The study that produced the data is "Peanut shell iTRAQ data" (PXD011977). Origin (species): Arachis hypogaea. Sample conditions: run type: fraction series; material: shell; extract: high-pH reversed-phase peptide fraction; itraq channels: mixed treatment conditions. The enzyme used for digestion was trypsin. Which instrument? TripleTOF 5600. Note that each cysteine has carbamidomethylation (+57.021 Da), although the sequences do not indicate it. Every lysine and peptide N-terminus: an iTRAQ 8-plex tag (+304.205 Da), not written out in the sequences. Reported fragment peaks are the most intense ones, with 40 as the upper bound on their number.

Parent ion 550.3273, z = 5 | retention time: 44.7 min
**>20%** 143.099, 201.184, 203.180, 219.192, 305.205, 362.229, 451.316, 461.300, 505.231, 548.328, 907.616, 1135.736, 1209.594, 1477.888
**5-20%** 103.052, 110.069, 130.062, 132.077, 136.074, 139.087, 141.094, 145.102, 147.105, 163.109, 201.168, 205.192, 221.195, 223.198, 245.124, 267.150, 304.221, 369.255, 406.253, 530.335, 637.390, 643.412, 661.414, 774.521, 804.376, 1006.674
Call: KLGVEVQDLPFFDTVK (fairly confident, 90%)
Mods: only the fixed ones; Theoretical neutral mass: 2746.6037 Da; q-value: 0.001; Protein's organism: Arachis hypogaea; Measured neutral mass: 2746.600 Da; Order taken from the database: L2-G3, V6-D8, L9-V15
Peak assignments: 369.26 = b1 2+, 451.32 = y1, 907.62 = b3, 1006.67 = b4, 1135.74 = b5, 1477.89 = b8